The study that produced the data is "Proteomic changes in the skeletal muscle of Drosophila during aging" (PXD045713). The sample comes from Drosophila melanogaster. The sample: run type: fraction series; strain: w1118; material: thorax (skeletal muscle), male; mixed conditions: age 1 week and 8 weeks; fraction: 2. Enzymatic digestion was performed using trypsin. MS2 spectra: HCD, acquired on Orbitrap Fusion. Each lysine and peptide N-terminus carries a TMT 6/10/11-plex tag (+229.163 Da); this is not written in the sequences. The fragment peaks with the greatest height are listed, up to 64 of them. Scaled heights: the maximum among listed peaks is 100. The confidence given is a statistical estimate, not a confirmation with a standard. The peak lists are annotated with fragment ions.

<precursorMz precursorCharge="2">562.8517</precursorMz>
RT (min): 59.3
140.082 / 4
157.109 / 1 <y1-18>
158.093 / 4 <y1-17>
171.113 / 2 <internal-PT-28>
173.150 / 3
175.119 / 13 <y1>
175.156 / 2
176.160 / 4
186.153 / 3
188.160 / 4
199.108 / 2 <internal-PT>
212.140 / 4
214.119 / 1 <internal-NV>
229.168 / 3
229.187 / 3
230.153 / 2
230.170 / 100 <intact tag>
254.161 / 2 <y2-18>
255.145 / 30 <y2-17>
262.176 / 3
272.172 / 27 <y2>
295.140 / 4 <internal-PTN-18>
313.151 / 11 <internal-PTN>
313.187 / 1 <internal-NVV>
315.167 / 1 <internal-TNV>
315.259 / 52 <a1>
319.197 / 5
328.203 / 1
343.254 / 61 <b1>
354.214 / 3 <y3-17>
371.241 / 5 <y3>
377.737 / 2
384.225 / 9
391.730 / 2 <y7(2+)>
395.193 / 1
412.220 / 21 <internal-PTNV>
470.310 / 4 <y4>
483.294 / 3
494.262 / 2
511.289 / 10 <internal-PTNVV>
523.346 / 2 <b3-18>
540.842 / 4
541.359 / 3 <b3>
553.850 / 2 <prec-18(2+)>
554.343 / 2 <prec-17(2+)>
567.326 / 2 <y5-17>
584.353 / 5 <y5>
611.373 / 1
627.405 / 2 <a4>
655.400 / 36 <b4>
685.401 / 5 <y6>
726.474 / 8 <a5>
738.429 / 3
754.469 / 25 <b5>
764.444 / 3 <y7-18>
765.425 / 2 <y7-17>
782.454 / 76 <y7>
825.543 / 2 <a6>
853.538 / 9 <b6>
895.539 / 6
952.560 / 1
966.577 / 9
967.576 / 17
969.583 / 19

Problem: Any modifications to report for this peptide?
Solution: No modifications to list.

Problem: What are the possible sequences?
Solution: LPTNVVPR (99%)

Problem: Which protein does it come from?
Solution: Puromycin-sensitive aminopeptidase (Psa-RC, E8NH92), residues 219 to 226; number of other genes with the same peptide: 2.

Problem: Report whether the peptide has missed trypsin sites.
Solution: The peptide contains none.

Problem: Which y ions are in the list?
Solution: y1, y2, y3, y4, y5, y6 and y7.

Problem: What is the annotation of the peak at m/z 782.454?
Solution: It is y7 at m/z 782.454: the last 7 residues (PTNVVPR), charge 1+.